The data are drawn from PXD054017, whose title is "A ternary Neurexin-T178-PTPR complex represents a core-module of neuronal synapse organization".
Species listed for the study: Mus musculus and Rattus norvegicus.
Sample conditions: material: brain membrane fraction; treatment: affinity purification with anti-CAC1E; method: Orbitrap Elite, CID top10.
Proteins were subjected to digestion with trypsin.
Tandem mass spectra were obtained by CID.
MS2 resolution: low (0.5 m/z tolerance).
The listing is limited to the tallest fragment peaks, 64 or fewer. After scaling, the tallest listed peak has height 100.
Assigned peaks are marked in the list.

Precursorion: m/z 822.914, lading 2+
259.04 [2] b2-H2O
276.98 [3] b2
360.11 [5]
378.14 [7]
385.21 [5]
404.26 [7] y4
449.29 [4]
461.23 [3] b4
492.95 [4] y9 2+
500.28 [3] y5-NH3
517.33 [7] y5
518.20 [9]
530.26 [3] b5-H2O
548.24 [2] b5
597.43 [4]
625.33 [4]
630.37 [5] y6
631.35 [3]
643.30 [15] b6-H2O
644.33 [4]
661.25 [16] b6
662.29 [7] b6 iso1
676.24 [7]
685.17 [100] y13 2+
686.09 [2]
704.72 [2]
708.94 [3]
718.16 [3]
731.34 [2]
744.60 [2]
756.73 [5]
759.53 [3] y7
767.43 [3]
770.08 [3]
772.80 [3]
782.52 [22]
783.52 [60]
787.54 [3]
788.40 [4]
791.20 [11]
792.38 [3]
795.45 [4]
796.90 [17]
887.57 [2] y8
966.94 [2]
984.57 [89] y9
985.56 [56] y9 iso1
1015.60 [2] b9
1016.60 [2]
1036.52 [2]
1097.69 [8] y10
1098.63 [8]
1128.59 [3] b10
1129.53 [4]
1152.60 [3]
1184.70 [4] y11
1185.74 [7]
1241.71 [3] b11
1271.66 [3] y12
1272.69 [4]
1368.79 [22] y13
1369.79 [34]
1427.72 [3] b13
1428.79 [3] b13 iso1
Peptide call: M(ox)EPSSLPQEIIAN(deam)AK (0.95)
Modified residues: oxidation on M1 and deamidation on N13
Theoretical neutral mass: 1643.8076 Da
Taxon: Mus musculus
Measured neutral mass: 1643.813 Da